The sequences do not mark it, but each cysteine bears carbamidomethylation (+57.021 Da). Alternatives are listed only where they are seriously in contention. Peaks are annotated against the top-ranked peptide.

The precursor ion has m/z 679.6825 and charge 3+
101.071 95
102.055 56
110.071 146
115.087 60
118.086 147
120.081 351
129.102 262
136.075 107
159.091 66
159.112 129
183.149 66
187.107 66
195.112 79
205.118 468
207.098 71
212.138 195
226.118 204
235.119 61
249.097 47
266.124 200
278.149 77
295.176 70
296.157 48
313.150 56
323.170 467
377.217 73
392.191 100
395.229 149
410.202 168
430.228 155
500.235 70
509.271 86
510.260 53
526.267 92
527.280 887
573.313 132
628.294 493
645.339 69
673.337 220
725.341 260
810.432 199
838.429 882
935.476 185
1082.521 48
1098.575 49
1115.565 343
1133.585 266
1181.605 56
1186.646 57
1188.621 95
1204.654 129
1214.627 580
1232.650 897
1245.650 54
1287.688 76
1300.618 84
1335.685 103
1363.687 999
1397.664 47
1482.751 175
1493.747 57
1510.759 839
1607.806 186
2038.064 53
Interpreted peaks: b12 1363.69; b11 1232.65; y5 527.28; b7 838.43; b13 1510.76; b5 628.29; y2 205.12; int PPQ 323.17; imm. F 120.08; b10-H2O 1115.57; b10 1133.59; b6 725.34; b12-H2O(2+) 673.34; int QP 226.12; b2 266.12; a7 810.43; b14 1607.81; b8 935.48; int PPQS 410.20; y4 430.23; int PPTV 395.23; y1 118.09; imm. H 110.07; int PHQPL 573.31; a11 1204.65; imm. Q 101.07; int PPTVM 526.27; y5-H2O 509.27; int PP 195.11; int PPT-H2O 278.15; b4 500.24; y2-H2O 187.11; int PH 235.12; y11-H2O 1181.61; int PQS 313.15; int PPT 296.16; b2-NH3 249.10
Suggested sequence: HQPHQPLPPTVMFPPQSV
Posterior probability: 99%
Molecular formula: C94H141N25O24S
Matched intensity: 78%
Backbone bonds with an ion: 13 of 17
Protein match: Beta-casein (CSN2, P02666)
Taxon: Bos taurus
Observed mass: 2036.026 Da

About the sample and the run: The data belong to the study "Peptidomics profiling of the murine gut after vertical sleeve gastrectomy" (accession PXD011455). Organism: Mus musculus. The sample: extract: 80% acetonitrile supernatant, HLB solid phase extraction, reduced and alkylated peptides. No protease step here; the peptides were measured undigested. MS used: Q Exactive.